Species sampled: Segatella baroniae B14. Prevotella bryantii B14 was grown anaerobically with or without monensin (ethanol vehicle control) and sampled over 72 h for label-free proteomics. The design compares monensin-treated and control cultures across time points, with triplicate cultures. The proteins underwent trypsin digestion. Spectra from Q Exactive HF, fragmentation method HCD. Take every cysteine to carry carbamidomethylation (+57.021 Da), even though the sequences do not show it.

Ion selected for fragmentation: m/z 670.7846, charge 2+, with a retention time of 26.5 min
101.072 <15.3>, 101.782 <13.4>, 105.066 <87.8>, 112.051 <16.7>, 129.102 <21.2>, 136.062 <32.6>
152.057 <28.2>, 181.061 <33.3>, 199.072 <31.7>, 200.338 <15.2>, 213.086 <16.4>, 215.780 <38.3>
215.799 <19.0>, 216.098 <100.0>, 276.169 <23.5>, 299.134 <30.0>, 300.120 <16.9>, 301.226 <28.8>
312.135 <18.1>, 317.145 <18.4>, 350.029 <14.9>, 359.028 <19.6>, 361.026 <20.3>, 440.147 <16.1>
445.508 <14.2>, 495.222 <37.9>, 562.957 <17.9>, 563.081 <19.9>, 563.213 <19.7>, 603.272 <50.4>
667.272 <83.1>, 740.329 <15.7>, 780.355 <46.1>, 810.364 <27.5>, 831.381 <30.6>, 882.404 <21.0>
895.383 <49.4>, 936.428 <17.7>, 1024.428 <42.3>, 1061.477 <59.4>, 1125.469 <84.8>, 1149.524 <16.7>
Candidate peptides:
- SQTEDLGDNSM(ox)K (secure, 99%)
Theoretical neutral mass: 1339.5562 Da; Matched intensity: 54%; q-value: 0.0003; Taxon: Segatella baroniae
Fragment assignments:
216.098: b2
1125.469: y10
667.272: y6
1061.477: y10-CH4SO
603.272: y6-CH4SO
895.383: y8
780.355: y7
1024.428: y9
495.222: y4
199.072: b2-NH3
831.381: y8-CH4SO
299.134: b3-H2O
129.102: y1-H2O
317.145: b3
300.120: b3-NH3
101.072: imm. Q